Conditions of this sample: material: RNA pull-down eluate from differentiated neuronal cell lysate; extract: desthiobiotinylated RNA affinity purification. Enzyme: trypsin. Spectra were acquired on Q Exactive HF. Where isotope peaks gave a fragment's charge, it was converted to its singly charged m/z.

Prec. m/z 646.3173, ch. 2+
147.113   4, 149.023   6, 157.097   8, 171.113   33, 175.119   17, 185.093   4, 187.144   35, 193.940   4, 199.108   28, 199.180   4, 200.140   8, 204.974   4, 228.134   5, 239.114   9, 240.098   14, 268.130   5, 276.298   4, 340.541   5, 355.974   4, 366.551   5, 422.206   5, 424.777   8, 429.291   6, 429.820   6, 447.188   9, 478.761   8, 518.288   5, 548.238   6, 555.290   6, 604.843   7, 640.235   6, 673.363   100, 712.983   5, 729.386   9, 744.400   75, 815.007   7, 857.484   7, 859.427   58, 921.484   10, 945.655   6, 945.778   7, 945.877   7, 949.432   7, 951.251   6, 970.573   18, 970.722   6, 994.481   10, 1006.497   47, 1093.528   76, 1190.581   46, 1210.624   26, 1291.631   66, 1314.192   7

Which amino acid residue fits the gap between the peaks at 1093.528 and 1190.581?
They sit 97.053 apart, and that matches proline (P) (residue mass 97.053).

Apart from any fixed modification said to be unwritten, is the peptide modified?
No, none to report.

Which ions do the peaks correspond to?
y1 175.119; y6 673.363; y7 744.400; y8 859.427; y9 1006.497; y10 1093.528; y11 1190.581; b2 199.108; b5 548.238; b3-H2O 268.130; a2 171.113; precursor 1291.631; int. PS-CO 157.097; int. PS 185.093; int. PSFD 447.188

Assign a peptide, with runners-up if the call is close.
TPSFDAPNSLSR
Estimated probability: 0.99

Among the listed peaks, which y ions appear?
y1, y6, y7, y8, y9, y10 and y11.

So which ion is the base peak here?
Peak m/z 673.363 -> y6: the last 6 residues (PNSLSR), charge 1+.

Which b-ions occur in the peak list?
b2 and b5.

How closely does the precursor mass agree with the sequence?
m/z (calc) = 646.3175; error = -0.3 ppm.